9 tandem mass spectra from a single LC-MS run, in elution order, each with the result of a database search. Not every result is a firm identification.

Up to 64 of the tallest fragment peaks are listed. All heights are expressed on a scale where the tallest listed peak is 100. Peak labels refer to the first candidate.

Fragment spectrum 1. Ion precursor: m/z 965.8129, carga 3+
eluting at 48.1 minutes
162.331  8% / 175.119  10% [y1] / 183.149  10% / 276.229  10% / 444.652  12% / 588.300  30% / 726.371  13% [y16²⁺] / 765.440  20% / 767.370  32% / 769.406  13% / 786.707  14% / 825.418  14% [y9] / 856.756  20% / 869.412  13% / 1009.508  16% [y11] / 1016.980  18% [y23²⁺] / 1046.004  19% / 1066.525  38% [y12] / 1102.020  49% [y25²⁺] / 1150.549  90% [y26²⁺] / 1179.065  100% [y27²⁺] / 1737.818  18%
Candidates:
1. GLTGPIGPP[+15.9949]GPAGAP[+15.9949]GDKGEAGPSGPP[+15.9949]GPTGAR (30%)

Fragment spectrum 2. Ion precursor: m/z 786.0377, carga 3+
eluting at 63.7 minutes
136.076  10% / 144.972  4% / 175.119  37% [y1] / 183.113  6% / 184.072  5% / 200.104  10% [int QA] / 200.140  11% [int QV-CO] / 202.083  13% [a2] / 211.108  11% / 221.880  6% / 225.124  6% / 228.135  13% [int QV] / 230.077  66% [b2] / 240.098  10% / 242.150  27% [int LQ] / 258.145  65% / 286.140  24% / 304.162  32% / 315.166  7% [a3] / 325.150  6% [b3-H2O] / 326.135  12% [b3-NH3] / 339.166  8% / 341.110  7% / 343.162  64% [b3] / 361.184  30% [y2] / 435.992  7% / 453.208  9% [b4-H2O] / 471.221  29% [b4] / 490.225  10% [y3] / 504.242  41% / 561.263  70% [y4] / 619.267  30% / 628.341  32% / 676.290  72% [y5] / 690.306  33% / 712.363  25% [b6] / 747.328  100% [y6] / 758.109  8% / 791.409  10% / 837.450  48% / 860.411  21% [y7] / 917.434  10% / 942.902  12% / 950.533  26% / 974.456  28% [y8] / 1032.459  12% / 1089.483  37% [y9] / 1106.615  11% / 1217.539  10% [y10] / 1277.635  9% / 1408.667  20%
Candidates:
1. NDLQLQVQAEQDNLADAEE[+57.0215]R (40%)
2. NDLQLQVQAEQDNLADAE[+57.0215]ER (35%)
Same sequence; the site is what is uncertain.

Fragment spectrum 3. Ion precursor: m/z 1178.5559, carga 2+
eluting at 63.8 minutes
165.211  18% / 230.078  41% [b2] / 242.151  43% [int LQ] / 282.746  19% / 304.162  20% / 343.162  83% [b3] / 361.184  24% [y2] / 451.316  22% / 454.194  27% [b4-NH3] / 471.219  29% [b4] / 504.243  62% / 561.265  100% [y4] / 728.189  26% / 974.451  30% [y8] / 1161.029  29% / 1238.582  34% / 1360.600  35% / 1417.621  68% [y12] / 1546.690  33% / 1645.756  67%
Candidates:
1. NDLQLQVQAEQDNLADAEE[+57.0215]R (15%)
2. NDLQLQVQAEQDNLADAE[+57.0215]ER (15%)
3. NDLQLQVQAEQDNLAD[+57.0215]AEER (10%)
Same sequence; the site is what is uncertain.

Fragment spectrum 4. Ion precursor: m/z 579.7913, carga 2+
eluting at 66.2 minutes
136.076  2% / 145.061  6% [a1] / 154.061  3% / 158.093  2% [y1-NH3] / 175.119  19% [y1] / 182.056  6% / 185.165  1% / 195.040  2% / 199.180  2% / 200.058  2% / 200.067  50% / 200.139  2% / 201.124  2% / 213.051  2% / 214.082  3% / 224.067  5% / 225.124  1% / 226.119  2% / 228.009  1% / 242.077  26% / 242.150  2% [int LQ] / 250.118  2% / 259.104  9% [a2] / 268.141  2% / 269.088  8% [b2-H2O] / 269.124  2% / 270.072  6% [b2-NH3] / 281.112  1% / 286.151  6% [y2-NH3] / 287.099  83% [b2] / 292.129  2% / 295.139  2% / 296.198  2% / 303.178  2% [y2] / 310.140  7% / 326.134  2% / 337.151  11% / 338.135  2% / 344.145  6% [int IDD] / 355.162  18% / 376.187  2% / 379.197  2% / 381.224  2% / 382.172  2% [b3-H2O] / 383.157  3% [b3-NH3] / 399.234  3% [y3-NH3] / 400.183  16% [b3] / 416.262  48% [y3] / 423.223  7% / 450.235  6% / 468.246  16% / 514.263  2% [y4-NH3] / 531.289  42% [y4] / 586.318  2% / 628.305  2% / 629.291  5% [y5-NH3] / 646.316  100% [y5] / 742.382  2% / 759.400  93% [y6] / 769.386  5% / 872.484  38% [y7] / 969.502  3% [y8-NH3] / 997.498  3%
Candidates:
1. [+57.0215]-DNLIDDLQR (60%)
2. D[+57.0215]NLIDDLQR (15%)
Same sequence; the site is what is uncertain.

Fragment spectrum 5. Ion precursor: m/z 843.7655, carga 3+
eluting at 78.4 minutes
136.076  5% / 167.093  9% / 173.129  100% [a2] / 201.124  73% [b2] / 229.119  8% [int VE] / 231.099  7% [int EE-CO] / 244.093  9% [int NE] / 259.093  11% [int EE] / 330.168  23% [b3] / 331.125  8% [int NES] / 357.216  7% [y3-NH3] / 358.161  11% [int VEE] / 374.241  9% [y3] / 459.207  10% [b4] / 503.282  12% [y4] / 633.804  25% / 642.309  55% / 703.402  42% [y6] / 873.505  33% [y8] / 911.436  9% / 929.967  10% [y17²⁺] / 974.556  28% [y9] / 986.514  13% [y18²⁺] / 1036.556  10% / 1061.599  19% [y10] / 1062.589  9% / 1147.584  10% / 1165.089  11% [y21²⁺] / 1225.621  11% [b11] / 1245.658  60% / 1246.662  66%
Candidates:
1. TVEEVLGH[+57.0215]FGVNESTGLSLEQVK (65%)

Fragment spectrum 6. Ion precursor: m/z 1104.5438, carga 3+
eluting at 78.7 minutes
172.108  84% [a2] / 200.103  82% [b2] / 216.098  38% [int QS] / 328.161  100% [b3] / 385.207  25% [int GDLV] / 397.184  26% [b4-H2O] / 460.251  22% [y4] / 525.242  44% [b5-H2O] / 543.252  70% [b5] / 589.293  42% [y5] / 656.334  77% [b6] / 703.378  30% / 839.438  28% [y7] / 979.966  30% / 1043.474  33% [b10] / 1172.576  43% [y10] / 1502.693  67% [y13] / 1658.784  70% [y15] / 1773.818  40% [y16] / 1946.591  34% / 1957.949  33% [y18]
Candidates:
1. [+57.0215]-AAQSQLSQGDLVVAIDGVNTDTMTHLEAQNK (40%)

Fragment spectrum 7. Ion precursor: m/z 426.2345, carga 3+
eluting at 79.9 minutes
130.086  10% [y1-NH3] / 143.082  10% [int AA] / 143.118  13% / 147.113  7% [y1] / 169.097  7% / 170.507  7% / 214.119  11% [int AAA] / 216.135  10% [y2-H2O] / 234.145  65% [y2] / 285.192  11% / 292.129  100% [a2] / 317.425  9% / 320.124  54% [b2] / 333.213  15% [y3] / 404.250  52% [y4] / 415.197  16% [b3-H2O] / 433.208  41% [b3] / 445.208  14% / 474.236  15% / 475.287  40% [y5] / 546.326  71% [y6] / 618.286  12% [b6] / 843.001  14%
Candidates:
1. [+57.0215]-DFLAGGIAAAVSK (70%)

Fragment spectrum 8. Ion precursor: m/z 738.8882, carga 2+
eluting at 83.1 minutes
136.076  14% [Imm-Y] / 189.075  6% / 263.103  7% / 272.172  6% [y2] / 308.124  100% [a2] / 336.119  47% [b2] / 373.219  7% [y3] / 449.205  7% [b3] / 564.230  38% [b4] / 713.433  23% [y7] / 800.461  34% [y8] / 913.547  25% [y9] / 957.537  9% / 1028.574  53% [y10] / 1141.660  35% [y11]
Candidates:
1. [+57.0215]-DYIDISVAVATPR (70%)

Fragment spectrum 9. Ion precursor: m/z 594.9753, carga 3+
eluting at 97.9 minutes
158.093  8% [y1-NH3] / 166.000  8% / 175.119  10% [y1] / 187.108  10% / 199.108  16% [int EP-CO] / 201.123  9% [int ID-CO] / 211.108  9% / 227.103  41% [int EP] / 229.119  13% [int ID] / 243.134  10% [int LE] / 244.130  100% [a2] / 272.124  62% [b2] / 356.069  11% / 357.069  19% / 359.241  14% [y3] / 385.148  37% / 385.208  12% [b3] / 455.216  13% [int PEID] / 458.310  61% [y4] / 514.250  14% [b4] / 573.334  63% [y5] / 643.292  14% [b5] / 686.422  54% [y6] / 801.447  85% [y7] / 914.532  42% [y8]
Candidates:
1. [+57.0215]-DVLEEPEIDLDVALR (70%)

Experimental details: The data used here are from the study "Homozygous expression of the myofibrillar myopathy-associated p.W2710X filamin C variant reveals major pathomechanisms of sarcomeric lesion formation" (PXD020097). Sample source (organism): Mus musculus. The study examines homozygous knock-in mice carrying the myofibrillar myopathy-associated filamin C p.W2711X truncation to uncover mechanisms of sarcomeric lesion formation. Type I and type II fibers were laser-microdissected from soleus muscle of homozygous and wild-type mice and compared by label-free spectral-counting proteomics. Experimental condition: material: soleus muscle fiber sarcoplasm, laser-microdissected; extract: tryptic digest. Proteins were cut into peptides with trypsin. Tandem mass spectra were obtained on Q Exactive.